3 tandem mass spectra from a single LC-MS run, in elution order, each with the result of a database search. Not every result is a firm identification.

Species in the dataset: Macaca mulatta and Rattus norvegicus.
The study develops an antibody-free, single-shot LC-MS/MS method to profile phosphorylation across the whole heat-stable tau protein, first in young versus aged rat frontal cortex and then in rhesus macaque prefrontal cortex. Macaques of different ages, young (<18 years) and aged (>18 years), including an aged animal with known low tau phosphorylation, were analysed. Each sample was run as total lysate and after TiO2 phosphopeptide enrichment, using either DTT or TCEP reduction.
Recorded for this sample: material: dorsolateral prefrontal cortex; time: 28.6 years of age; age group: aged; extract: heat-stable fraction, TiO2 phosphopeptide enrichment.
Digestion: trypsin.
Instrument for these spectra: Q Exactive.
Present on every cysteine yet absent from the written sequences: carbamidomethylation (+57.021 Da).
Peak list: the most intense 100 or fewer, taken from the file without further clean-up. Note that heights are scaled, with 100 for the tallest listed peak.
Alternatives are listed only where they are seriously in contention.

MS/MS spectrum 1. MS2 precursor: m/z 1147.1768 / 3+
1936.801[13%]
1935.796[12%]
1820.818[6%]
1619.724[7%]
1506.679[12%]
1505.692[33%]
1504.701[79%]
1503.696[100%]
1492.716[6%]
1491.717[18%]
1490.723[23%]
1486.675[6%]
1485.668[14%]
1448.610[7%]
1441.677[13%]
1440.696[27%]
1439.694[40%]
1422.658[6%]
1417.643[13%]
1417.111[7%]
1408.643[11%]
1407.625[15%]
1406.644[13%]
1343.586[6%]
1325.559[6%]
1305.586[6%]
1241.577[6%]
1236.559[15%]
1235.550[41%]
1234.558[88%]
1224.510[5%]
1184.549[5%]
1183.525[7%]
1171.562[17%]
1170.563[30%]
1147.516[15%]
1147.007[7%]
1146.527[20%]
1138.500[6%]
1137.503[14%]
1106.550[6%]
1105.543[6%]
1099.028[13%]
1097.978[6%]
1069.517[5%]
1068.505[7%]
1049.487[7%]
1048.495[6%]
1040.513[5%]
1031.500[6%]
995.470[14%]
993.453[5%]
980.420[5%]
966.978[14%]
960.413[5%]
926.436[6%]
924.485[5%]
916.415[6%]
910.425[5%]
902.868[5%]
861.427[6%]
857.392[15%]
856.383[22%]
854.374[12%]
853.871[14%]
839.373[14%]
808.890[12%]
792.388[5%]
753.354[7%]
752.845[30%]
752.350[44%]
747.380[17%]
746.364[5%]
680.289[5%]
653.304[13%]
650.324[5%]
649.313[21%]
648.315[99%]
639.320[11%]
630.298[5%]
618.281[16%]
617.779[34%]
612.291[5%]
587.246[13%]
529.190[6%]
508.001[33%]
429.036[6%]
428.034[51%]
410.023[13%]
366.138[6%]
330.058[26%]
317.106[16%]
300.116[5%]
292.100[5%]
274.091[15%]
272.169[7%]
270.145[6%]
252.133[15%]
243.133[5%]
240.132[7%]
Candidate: GGDSPDSS(ph)PEEQKSVIEIPTAPM(ox)ENVPSTESK with an M+1 precursor (prob. 0.60) / GGDSPDSSPEEQKS(ph)VIEIPTAPM(ox)ENVPSTESK with an M+1 precursor (prob. 0.15) / GGDSPDS(ph)SPEEQKSVIEIPTAPM(ox)ENVPSTESK with an M+1 precursor (prob. 0.15)
The peaks do not settle the modification site.
Explained peaks (top candidate): 1503.696 = y14; 648.315 = y6; 1234.558 = y11; 1504.701 = y14 13C; 752.350 = y14 2+; 1235.550 = y11 13C; 1439.694 = y14-CH4SO; 617.779 = y11 2+; 1505.692 = y14 13C2; 1170.563 = y11-CH4SO; 1440.696 = y14-CH4SO 13C; 649.313 = y6 13C; 1171.562 = y11-CH4SO 13C; 747.380 = y7; 317.106 = b4; 618.281 = y11 2+ 13C; 252.133 = int. PTA-H2O; 1236.559 = y11 13C2; 1137.503 = y10; 1485.668 = y14-H2O; 1936.801 = b18 13C; 587.246 = int. PM(ox)ENV; 1406.644 = y13; 653.304 = y12 2+; 808.890 = y15 2+; 1935.796 = b18; 861.427 = y8; 1486.675 = y14-H2O 13C; 1138.500 = y10 13C; 529.190 = b6; 270.145 = int. PTA; 1305.586 = y12; 243.133 = int. IE; 612.291 = int. PEEQK; 300.116 = int. DSP; 902.868 = b17-H2O 2+; 630.298 = y6-H2O

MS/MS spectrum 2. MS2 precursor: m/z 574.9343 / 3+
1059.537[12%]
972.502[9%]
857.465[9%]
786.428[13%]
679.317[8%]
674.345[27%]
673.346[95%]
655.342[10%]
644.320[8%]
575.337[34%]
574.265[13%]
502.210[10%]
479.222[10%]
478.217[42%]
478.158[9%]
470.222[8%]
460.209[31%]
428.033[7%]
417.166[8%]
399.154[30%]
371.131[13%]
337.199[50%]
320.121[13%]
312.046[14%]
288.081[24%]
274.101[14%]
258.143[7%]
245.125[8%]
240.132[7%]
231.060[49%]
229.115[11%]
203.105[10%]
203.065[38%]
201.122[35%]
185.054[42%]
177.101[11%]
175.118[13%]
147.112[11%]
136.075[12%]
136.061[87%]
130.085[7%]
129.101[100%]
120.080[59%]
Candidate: DDGFDLSDALPDKEGK with an M+1 precursor (prob. 0.99)
Modifications: none
Explained intensity: 47%
Explained peaks: 129.101 = y1-H2O; 673.346 = y6; 120.080 = imm. F; 231.060 = b2; 203.065 = a2; 674.345 = y6 13C; 288.081 = b3; 274.101 = int. SDA; 786.428 = y7; 320.121 = int. DGF; 147.112 = y1; 655.342 = y6-H2O; 857.465 = y8; 470.222 = int. PDKE; 644.320 = y12 2+; 130.085 = y1-NH3

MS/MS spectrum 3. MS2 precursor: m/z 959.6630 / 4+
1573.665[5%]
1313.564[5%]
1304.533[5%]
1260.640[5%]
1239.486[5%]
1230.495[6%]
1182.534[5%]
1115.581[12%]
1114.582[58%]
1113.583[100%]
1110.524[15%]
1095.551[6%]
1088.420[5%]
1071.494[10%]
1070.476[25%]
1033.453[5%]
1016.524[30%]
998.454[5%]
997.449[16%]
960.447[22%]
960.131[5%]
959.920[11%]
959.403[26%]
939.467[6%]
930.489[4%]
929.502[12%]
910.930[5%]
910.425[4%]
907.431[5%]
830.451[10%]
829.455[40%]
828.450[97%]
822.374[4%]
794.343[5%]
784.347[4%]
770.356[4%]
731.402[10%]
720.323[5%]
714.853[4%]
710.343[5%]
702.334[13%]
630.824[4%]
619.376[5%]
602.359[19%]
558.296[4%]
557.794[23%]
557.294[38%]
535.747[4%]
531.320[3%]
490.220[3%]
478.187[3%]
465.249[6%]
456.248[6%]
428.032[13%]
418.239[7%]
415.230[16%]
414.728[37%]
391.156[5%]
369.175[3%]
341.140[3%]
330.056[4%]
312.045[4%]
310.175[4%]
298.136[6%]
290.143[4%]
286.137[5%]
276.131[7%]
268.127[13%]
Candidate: GFADSLEQTNHEKDSESSNDDTS(ph)FPSTPEAIKDR with an M+1 precursor (prob. 0.20) / GFADSLEQTNHEKDSES(ph)SNDDTSFPSTPEAIKDR with an M+1 precursor (prob. 0.15) / GFADSLEQTNHEKDS(ph)ESSNDDTSFPSTPEAIKDR with an M+1 precursor (prob. 0.15) / GFADSLEQTNHEKDSESS(ph)NDDTSFPSTPEAIKDR with an M+1 precursor (prob. 0.15)
The peaks do not settle the modification site.
Explained peaks (top candidate): 1113.583 = y10; 828.450 = y7; 1114.582 = y10 13C; 829.455 = y7 13C; 557.294 = y10 2+; 414.728 = y7 2+; 1016.524 = y9; 959.403 = parent 4+; 557.794 = y10 2+ 13C; 602.359 = y5; 415.230 = y7 2+ 13C; 268.127 = int. PST-H2O; 929.502 = y8; 1115.581 = y10 13C2; 830.451 = y7 13C2; 731.402 = y6; 418.239 = y3; 276.131 = b3; 456.248 = y8-H2O 2+; 298.136 = int. PEA; 1095.551 = y10-H2O; 465.249 = y8 2+; 286.137 = int. PST; 1182.534 = b11-H2O; 720.323 = b7; 1260.640 = y11; 1573.665 = y28-H3PO4 2+; 391.156 = b4; 630.824 = y11 2+; 822.374 = y14 2+; 558.296 = y10 2+ 13C2; 290.143 = y2; 478.187 = b5; 531.320 = y4